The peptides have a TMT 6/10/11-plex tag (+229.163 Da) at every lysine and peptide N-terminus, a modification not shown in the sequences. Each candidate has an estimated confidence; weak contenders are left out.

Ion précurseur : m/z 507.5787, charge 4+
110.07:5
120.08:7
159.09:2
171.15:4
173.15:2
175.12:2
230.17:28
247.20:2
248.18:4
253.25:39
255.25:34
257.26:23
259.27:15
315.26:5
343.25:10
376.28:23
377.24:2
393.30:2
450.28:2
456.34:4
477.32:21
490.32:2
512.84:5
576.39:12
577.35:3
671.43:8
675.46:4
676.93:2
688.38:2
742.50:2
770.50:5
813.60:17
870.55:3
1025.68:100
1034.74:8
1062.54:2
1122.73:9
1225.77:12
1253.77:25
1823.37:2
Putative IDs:
* LLKPDPMVVVTK (99%)
Modifications: only the fixed ones | Molecular formula: C86[13C]12H170N17[15N]3O22S
Fragment matches:
y(1) 376.28
y(2) 477.32
y(3) 576.39
y(4) 675.46
b(1) 343.25
b(2) 456.34
b(3) 813.60
b(5) 1025.68
b(6) 1122.73
b(7) 1253.77
b(8)++ 676.93
a(1) 315.26
a(7) 1225.77
intact tag 230.17

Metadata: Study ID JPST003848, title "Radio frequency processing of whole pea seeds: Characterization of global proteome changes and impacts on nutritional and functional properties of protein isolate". The sample material stems from Lathyrus oleraceus subsp. oleraceus. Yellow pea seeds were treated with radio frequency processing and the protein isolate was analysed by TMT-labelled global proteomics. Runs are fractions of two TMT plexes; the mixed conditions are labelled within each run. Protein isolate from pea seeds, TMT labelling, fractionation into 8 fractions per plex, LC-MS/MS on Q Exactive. Conditions of this sample: material: seed protein isolate. enzyme=trypsin. These spectra were measured on Q Exactive.